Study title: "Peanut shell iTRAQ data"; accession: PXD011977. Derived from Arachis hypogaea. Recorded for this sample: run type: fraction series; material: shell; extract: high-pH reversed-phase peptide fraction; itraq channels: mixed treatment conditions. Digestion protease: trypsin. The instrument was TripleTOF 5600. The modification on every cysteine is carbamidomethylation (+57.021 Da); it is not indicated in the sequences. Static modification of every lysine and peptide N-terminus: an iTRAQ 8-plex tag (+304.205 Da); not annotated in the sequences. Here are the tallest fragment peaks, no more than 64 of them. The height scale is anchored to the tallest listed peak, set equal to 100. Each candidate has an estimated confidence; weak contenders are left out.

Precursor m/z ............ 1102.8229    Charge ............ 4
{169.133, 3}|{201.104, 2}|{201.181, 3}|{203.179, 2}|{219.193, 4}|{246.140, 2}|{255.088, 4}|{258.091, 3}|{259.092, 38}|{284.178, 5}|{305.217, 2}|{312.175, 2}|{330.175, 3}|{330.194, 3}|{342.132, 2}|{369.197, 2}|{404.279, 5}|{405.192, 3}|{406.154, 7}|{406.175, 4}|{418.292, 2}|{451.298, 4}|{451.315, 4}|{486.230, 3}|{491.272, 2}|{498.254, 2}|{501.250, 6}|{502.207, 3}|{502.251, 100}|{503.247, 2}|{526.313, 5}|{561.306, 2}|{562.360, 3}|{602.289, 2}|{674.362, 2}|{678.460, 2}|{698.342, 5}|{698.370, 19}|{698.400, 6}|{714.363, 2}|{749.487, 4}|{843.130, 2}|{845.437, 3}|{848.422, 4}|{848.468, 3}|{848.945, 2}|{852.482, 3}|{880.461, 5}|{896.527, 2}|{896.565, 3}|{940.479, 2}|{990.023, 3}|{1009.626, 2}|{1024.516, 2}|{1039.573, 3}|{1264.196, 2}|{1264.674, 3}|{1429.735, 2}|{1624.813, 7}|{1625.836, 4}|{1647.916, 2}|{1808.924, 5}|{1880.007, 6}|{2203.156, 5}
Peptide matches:
1. VMLIYDGLHYDALAVSPFEGAPEDFDQTIFAVQK | fairly high, 90%
Modified residues: only the fixed ones
Chemical formula: C190[13C]14H307N45[15N]2O59S
Calculated mass: 4407.2598 Da
Bond coverage: 11 of 33
Measured neutral mass: 4407.262 Da
Peaks accounted for:
{169.133, 3} (unassigned)|{201.104, 2} (unassigned)|{201.181, 3} (unassigned)|{203.179, 2} (unassigned)|{219.193, 4} (unassigned)|{246.140, 2} (unassigned)|{255.088, 4} (unassigned)|{258.091, 3} (unassigned)|{259.092, 38} (unassigned)|{284.178, 5} (unassigned)|{305.217, 2} (unassigned)|{312.175, 2} (unassigned)|{330.175, 3} (unassigned)|{330.194, 3} (unassigned)|{342.132, 2} (unassigned)|{369.197, 2} (unassigned)|{404.279, 5} (b1)|{405.192, 3} (unassigned)|{406.154, 7} (unassigned)|{406.175, 4} (unassigned)|{418.292, 2} (unassigned)|{451.298, 4} (unassigned)|{451.315, 4} (y1)|{486.230, 3} (unassigned)|{491.272, 2} (unassigned)|{498.254, 2} (unassigned)|{501.250, 6} (unassigned)|{502.207, 3} (unassigned)|{502.251, 100} (unassigned)|{503.247, 2} (unassigned)|{526.313, 5} (unassigned)|{561.306, 2} (unassigned)|{562.360, 3} (y2-NH3)|{602.289, 2} (unassigned)|{674.362, 2} (unassigned)|{678.460, 2} (unassigned)|{698.342, 5} (unassigned)|{698.370, 19} (unassigned)|{698.400, 6} (unassigned)|{714.363, 2} (unassigned)|{749.487, 4} (y4)|{843.130, 2} (unassigned)|{845.437, 3} (unassigned)|{848.422, 4} (b12++)|{848.468, 3} (unassigned)|{848.945, 2} (unassigned)|{852.482, 3} (unassigned)|{880.461, 5} (unassigned)|{896.527, 2} (unassigned)|{896.565, 3} (y5)|{940.479, 2} (b14++)|{990.023, 3} (b15++)|{1009.626, 2} (y6)|{1024.516, 2} (unassigned)|{1039.573, 3} (b6)|{1264.196, 2} (unassigned)|{1264.674, 3} (unassigned)|{1429.735, 2} (unassigned)|{1624.813, 7} (b11)|{1625.836, 4} (unassigned)|{1647.916, 2} (unassigned)|{1808.924, 5} (b13)|{1880.007, 6} (b14)|{2203.156, 5} (unassigned)